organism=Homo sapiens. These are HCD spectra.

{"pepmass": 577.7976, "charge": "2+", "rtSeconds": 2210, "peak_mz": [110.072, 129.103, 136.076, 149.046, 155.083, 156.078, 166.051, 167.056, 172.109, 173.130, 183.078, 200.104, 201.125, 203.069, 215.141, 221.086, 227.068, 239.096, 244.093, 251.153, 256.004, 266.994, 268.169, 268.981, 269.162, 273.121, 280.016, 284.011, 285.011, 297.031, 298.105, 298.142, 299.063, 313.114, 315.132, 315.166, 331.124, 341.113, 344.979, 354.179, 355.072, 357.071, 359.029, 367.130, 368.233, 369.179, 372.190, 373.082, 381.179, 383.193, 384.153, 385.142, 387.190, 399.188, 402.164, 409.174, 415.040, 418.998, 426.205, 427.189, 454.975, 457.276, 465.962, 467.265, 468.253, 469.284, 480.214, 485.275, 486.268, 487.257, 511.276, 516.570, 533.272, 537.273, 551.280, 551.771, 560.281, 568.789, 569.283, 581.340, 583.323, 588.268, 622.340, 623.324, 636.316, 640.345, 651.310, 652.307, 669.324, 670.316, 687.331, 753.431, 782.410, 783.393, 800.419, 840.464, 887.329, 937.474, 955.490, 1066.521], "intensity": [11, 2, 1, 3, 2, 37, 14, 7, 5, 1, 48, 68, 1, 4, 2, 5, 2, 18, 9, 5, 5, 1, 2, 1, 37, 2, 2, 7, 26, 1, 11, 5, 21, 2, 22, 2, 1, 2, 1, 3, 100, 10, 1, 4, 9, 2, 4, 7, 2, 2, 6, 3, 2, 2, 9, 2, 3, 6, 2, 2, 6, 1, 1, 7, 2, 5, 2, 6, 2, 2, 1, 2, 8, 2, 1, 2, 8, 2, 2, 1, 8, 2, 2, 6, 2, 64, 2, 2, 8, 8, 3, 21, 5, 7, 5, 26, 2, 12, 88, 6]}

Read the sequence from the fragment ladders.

The precursor appears at m/z 577.7976 with charge 2+; its neutral mass is 1153.581 Da.

y series, C-terminal residue first, counted from water plus a proton (19.018):
y1 156.078: +137.060 = H
y2 269.162: +113.084 = L/I
y3 368.233: +99.071 = V
y4 469.284: +101.051 = T
y5 583.323: +114.039 = N
y6 640.345: +57.022 = G
y7 753.431: +113.086 = L/I
y8 840.464: +87.033 = S
y9 955.490: +115.026 = D
From the end of the y ladder to the whole peptide (MH+): 199.10 = perhaps A + Q (order unknown)

Stepping through the b ions from the N-terminus, beginning from a proton (1.007):
b2 200.104: +199.097 = perhaps A + Q (order unknown)
b3 315.132: +115.028 = D
b4 402.164: +87.032 = S

Reading, N- to C-terminus: [199.097]DSLGNTVLH (unresolved stretches are given as masses). Leu and Ile weigh the same, so both are written L.

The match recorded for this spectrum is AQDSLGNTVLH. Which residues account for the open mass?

Gap 199.097 -> AQ (199.096)
Whole peptide: calculated 1153.573 Da, measured 1153.581.

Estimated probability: 0.99
Peak assignments:
* 156.078 = y1+
* 269.162 = y2+
* 368.233 = y3+
* 469.284 = y4+
* 583.323 = y5+
* 640.345 = y6+
* 753.431 = y7+
* 840.464 = y8+
* 955.490 = y9+
* 200.104 = b2+
* 315.132 = b3+
* 402.164 = b4+
* 251.153 = y2-H2O+
* 622.340 = y6-H2O+
* 623.324 = y6-NH3+
* 937.474 = y9-H2O+
* 1066.521 = y10-NH3+
* 533.272 = y10-H2O++
* 183.078 = b2-NH3+
* 298.105 = b3-NH3+
* 384.153 = b4-H2O+
* 385.142 = b4-NH3+
* 172.109 = a2+
* 568.789 = p-H2O++
* 569.283 = p-NH3++
* 173.130 = int SL-CO
* 201.125 = int SL
* 203.069 = int DS
* 244.093 = int QD
* 273.121 = int GNT
* 313.114 = int QDS-H2O
* 315.166 = int NTV
* 331.124 = int QDS
* 372.190 = int SLGN
* 110.072 = immonium H